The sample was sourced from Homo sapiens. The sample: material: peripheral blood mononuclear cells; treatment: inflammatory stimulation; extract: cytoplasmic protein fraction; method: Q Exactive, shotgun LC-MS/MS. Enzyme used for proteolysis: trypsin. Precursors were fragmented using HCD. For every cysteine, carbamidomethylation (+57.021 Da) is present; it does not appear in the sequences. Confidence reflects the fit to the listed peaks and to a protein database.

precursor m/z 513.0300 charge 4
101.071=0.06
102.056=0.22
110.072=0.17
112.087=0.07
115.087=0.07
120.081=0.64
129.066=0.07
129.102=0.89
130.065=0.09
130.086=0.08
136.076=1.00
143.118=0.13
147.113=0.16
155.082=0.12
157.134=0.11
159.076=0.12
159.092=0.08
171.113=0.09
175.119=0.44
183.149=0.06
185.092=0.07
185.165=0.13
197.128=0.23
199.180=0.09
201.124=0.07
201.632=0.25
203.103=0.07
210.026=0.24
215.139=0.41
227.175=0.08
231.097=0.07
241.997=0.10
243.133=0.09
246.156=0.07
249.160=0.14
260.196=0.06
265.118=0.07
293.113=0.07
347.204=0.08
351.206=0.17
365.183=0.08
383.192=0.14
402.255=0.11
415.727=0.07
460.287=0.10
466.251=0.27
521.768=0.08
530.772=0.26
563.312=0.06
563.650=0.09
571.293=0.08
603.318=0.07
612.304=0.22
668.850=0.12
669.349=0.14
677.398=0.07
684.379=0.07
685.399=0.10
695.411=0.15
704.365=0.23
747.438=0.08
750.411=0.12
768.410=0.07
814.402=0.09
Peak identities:
175.119 → y1
402.255 → y3
201.632 → y3^2
351.206 → y6^2
415.727 → y7^2
466.251 → y8^2
530.772 → y9^2
612.304 → y10^2
668.850 → y11^2
704.365 → y12^2
768.410 → y13^2
243.133 → b2
571.293 → y5-NH3
684.379 → y6-NH3
521.768 → y9-H2O^2
383.192 → b4-H2O
695.411 → b7-H2O
102.056 → a1
215.139 → a2
143.118 → int GL-CO
159.076 → int TG
171.113 → int GL
203.103 → int ET-CO
231.097 → int ET
265.118 → int YE-CO
293.113 → int YE
112.087 → immonium R-NH3
136.076 → immonium Y
669.349 → y11^2 M+1
Candidates, best first: {"ELTGLKALYETELADARR": "99%"}
Modified residues: none
Elemental formula: C89H149N25O30
Theoretical neutral mass: 2048.0902 Da
Error: +0.3 ppm
Matched intensity: 52%
Backbone bonds with an ion: 11 of 17
Protein: Lamin-B1 (LMNB1, P20700)
Location: 74-91
Residues whose order the peaks leave open: E1-L2, T3-L5, L13-D15, A16-R17